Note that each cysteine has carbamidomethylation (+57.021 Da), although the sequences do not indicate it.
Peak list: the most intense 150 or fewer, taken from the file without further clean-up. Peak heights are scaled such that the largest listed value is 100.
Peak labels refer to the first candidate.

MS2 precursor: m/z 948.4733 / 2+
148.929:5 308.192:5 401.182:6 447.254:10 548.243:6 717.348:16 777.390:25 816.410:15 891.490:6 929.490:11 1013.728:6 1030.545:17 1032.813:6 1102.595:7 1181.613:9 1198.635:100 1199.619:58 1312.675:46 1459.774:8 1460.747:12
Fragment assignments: y5 = 717.348, y6 = 816.410, y7 = 929.490, y8 = 1030.545, y10-NH3 = 1181.613, y10 = 1198.635, y11 = 1312.675
Candidate: AYTTFNPATLVQNWNR (confidence 0.90)
Calculated mass: 1894.9326 Da; Error: -0.3 ppm; Share of listed intensity explained: 57%; Backbone bonds with an ion: 6 of 15; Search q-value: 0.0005; Residues whose order the peaks leave open: A1-F5, P7-A8, Q12-R16

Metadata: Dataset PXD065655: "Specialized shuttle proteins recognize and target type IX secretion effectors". The sample derives from Flavobacterium johnsoniae. The sample: strain: CJ1827 (streptomycin-resistant derivative of ATCC 17061); material: cell lysate; medium: Casitone Yeast Extract (CYE); extract: anti-GFP co-immunoprecipitation after DSSO cross-linking. Proteins were cut into peptides with trypsin. Spectrometer: Q Exactive Plus. Processing: isotope clusters collapsed and converted to charge 1; other peaks left as measured.